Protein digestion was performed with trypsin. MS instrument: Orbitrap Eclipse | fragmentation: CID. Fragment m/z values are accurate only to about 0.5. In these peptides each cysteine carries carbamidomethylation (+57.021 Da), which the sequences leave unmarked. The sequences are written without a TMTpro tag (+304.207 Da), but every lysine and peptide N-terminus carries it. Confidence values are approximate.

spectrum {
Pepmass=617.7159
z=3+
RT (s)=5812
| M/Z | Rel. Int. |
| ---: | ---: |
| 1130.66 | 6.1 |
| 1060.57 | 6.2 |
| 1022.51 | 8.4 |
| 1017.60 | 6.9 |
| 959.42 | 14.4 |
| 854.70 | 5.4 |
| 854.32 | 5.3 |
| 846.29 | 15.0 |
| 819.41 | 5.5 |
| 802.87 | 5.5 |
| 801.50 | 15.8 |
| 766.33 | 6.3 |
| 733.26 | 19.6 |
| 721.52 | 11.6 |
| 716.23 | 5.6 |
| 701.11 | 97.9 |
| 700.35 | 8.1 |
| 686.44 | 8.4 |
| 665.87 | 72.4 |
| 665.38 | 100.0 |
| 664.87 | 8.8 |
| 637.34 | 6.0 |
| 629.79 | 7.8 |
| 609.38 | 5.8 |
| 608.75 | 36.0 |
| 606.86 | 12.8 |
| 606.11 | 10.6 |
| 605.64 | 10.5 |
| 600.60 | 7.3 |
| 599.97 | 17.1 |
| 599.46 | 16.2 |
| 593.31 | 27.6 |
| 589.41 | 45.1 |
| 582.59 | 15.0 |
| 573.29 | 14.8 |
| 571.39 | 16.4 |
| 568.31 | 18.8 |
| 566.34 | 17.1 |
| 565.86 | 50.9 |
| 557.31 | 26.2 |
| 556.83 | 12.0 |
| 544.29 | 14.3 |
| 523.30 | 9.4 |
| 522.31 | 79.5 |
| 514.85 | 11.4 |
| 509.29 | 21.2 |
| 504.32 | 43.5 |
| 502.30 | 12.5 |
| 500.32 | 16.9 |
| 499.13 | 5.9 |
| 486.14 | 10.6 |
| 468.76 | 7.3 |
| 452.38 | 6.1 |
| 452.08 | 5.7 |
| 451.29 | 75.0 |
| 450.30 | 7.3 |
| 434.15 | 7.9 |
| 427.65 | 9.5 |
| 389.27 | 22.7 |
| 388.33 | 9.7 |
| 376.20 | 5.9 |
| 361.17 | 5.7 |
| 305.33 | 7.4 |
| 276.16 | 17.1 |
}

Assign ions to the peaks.
451.29 -> y1; 522.31 -> y2; 593.31 -> y3; 721.52 -> y4; 361.17 -> y4²⁺; 376.20 -> b1; 504.32 -> b2; 1017.60 -> b6; 509.29 -> b6²⁺; 1130.66 -> b7; 565.86 -> b7²⁺; 629.79 -> b8²⁺; 665.38 -> b9²⁺; 701.11 -> b10²⁺; 599.46 -> b3-H2O; 500.32 -> b6-H2O²⁺; 556.83 -> b7-H2O²⁺; 589.41 -> a3; 523.30 -> y2 13C

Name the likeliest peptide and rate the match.
AQIWTLIQAAK - near certain, 99%